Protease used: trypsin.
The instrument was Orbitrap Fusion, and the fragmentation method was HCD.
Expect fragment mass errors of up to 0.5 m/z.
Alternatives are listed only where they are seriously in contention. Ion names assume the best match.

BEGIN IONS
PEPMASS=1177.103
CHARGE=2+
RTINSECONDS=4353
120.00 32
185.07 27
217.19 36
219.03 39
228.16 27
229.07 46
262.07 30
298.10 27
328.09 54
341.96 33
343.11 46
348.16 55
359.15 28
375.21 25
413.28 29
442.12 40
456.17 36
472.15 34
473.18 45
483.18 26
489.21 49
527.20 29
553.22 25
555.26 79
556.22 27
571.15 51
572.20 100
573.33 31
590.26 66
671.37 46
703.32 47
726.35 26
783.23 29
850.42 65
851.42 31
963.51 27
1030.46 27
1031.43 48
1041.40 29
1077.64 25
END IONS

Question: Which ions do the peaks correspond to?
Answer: 262.07 = y2 +SR, 375.21 = y3 +I, 489.21 = y4 +N, 590.26 = y5 +T, 703.32 = y6 +L, 850.42 = y7 +F, 963.51 = y8 +I, 1077.64 = y9 +N, 359.15 = b3 +MLN, 473.18 = b4 +N, 572.20 = b5 +V, 671.37 = b6 +V, 456.17 = b4-NH3, 555.26 = b5-NH3, 217.19 = a2, 120.00 = imm(F), 556.22 = b5-NH3 M+1, 573.33 = b5 M+1, 851.42 = y7 M+1

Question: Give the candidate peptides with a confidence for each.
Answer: MLNNVVQDQFSNIFLTNISR (99%)

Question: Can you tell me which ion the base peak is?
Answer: m/z 572.20 corresponds to b5, i.e. the first 5 residues (MLNNV), charge 1+.

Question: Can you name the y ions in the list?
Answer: y2, y3, y4, y5, y6, y7, y8 and y9.

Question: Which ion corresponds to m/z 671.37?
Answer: The peak at m/z 671.37 comes from b6, that is, the first 6 residues (MLNNVV), charge 1+.